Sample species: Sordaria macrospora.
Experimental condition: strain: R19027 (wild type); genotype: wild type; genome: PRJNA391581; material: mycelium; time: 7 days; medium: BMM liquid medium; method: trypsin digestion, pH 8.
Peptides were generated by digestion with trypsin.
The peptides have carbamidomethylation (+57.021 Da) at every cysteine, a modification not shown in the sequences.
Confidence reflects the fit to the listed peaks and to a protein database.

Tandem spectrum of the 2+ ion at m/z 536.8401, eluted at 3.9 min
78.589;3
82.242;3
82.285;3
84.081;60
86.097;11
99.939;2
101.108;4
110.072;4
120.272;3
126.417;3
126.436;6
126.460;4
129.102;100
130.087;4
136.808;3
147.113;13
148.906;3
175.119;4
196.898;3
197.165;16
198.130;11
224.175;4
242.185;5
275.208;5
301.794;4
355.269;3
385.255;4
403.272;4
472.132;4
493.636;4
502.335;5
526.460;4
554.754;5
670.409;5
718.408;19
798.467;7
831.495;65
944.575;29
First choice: KLLSEVQKK
P(correct): 99%
Mods: none
Explained intensity: 79%
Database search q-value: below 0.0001
Order taken from the database: S4-E5
Annotation:
- y1, 147.113
- y2, 275.208
- y3, 403.272
- y4, 502.335
- y6, 718.408
- y7, 831.495
- y8, 944.575
- b2, 242.185
- b3, 355.269
- b6, 670.409
- b7, 798.467
- y1-H2O, 129.102
- y1-NH3, 130.087
- y3-H2O, 385.255
- b2-H2O, 224.175
- a1, 101.108
- imm K-NH3, 84.081
- imm L/I, 86.097